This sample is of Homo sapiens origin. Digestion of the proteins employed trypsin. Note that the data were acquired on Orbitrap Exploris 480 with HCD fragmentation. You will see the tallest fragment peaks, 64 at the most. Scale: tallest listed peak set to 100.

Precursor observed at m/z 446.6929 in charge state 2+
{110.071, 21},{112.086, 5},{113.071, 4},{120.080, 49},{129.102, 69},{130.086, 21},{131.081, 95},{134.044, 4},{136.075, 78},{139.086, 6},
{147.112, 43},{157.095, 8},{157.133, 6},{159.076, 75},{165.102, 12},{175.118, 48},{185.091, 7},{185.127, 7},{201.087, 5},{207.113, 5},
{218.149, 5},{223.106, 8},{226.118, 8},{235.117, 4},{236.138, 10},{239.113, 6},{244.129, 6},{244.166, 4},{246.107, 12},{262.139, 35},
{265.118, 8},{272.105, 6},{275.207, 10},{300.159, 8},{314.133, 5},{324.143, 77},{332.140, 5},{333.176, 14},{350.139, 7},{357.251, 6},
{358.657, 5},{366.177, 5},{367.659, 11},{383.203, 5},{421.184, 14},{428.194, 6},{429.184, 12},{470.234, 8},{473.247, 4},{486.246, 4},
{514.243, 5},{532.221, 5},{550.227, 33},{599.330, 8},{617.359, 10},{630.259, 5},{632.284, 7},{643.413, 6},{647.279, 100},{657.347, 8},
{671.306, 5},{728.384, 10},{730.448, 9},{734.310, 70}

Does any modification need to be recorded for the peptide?
No modification to report.

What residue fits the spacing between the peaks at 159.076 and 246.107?
Delta = 87.031; match: serine (S) (residue mass 87.032).

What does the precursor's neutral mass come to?
891.371 Da; that is (m/z − 1.00728) times 2.

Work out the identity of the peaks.
134.044 y1 +D; 421.184 y3 +RM; 550.227 y4 +E; 647.279 y5 +P; 324.143 y5++; 734.310 y6 +S; 367.659 y6++; 159.076 b2 +SA; 246.107 b3 +S; 532.221 y4-H2O; 358.657 y6-H2O++; 131.081 a2; 157.095 internal-SP-CO; 185.091 internal-SP; 314.133 internal-SPE; 383.203 internal-PER; 470.234 internal-SPER; 514.243 internal-PERM; 112.086 imm R-NH3

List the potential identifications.
- SASPERMD	firm